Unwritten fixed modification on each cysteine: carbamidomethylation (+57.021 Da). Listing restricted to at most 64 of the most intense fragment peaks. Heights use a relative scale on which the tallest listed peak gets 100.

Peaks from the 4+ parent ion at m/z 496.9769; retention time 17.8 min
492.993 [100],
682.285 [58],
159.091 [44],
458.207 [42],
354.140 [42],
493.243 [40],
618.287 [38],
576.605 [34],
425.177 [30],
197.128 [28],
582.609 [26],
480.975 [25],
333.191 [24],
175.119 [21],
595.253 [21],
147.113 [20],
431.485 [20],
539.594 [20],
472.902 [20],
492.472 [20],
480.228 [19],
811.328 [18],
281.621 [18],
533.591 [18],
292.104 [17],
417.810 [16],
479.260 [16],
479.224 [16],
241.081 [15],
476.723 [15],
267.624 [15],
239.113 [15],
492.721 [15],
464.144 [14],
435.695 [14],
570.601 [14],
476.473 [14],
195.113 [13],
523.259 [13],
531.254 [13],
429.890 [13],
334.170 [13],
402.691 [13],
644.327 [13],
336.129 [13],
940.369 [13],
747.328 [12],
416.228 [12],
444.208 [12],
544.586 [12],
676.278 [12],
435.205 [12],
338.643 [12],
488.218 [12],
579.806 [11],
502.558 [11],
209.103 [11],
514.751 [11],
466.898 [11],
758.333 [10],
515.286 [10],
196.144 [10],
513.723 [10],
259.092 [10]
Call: HTDAHNKIQEESDM[+15.9949]WK (0.99)
PTMs: oxidation on M14
Bonds covered: 13 of 15
From protein: Uncharacterized protein NKAPD1 (NKAPD1, Q6ZUT1)
Protein positions: 17-32
Measured neutral mass: 1983.878 Da
Residues whose order the peaks leave open: H1-T2, I8-Q9
Annotation: [(147.11, "y1"), (159.09, "imm. W"), (239.11, "b2"), (281.62, "b5^2+"), (333.19, "y2"), (336.13, "b3-18"), (338.64, "b6^2+"), (354.14, "b3"), (402.69, "b7^2+"), (416.23, "y3-64"), (425.18, "b4"), (435.21, "b11^3+"), (480.23, "y3"), (480.98, "precursor-64^4+"), (492.47, "precursor-18^4+"), (492.72, "precursor-17^4+"), (502.56, "b13^3+"), (514.75, "b9-17^2+"), (523.26, "b9^2+"), (531.25, "y4-64"), (544.59, "y13^3+"), (595.25, "y4"), (618.29, "y5-64"), (676.28, "b6"), (682.29, "y5"), (747.33, "y6-64"), (811.33, "y6"), (940.37, "y7")]

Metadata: The sample was taken from Homo sapiens. Conditions of this sample: strain: HEK293T; material: cells. Protease: trypsin. Fragmented using HCD.